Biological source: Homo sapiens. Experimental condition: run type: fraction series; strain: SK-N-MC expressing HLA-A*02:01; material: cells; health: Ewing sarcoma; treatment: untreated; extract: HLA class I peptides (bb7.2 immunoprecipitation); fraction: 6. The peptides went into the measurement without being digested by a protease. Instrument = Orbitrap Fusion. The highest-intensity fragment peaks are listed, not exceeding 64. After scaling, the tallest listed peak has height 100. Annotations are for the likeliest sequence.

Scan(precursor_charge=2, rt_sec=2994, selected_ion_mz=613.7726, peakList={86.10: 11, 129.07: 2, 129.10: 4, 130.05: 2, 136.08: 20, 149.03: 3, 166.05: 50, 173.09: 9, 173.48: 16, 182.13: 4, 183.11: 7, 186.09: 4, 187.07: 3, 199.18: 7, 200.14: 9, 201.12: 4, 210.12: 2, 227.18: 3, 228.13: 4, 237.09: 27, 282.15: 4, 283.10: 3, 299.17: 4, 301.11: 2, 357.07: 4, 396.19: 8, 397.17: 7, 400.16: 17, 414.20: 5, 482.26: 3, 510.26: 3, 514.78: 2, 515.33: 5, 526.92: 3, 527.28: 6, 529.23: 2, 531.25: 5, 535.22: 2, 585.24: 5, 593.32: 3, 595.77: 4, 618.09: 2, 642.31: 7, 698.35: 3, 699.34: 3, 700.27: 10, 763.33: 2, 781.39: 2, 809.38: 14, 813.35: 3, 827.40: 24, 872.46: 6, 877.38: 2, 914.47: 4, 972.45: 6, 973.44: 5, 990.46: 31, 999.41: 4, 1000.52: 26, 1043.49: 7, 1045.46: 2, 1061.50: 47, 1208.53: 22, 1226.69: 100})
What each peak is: 166.05: y1 | 237.09: y2 | 400.16: y3 | 585.24: y5 | 700.27: y6 | 813.35: y7 | 999.41: y9 | 228.13: b2 | 299.17: b3 | 414.20: b4 | 527.28: b5 | 642.31: b6 | 699.34: b7 | 827.40: b8 | 990.46: b9 | 1061.50: b10 | 173.09: y2-CH4SO | 210.12: b2-H2O | 282.15: b3-NH3 | 396.19: b4-H2O | 397.17: b4-NH3 | 510.26: b5-NH3 | 809.38: b8-H2O | 972.45: b9-H2O | 973.44: b9-NH3 | 1043.49: b10-H2O | 200.14: a2 | 186.09: internal-GQ | 187.07: internal-AD | 301.11: internal-DGQ | 86.10: immonium L/I | 136.08: immonium Y
Matches:
1. QVADIDGQYAM(ox) (confidence 99%)
Calculated mass: 1225.5285 Da | Explained intensity: 58% | Precursor neutral mass: 1225.531 Da | Order taken from the database: Q1-V2